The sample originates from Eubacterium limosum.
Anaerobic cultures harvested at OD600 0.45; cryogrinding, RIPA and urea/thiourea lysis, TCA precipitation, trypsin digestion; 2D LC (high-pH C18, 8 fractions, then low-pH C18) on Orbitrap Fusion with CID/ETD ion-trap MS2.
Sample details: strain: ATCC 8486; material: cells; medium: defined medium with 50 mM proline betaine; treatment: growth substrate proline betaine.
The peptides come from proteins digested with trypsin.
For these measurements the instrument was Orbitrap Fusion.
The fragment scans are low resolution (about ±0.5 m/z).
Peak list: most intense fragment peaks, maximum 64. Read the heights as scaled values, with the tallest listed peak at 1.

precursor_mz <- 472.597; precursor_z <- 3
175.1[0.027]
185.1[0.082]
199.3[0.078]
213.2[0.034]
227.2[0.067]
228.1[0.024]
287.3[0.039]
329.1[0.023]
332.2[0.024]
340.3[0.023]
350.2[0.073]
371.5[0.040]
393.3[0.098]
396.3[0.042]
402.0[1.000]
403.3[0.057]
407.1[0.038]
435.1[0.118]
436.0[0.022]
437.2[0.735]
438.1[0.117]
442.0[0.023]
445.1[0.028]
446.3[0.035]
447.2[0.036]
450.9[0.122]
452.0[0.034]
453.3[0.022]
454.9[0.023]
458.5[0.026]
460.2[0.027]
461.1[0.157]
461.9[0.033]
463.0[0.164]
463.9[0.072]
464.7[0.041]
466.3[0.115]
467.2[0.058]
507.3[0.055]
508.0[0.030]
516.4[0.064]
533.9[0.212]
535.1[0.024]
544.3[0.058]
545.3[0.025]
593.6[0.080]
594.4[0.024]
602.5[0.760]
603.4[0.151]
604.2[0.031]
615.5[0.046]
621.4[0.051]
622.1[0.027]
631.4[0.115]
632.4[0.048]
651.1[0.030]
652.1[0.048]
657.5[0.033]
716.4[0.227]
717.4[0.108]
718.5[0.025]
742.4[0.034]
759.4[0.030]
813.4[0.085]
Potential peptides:
1) LVHGHIQDLIDR 0.99
Elemental formula: C62H102N20O18
Calculated monoisotopic mass: 1414.7681 Da
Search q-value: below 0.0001
Precursor neutral mass: 1414.769 Da
Annotation: 185.1 = a2; 213.2 = b2; 350.2 = b3; 393.3 = b7^2+; 402.0 = y10^3+; 403.3 = y3; 407.1 = b4; 435.1 = y11^3+; 437.2 = y7^2+; 450.9 = b8^2+; 533.9 = y9^2+; 544.3 = b5; 545.3 = b5 isotope; 593.6 = y10-H2O^2+; 602.5 = y10^2+; 631.4 = y5; 632.4 = y5 isotope; 657.5 = b6; 759.4 = y6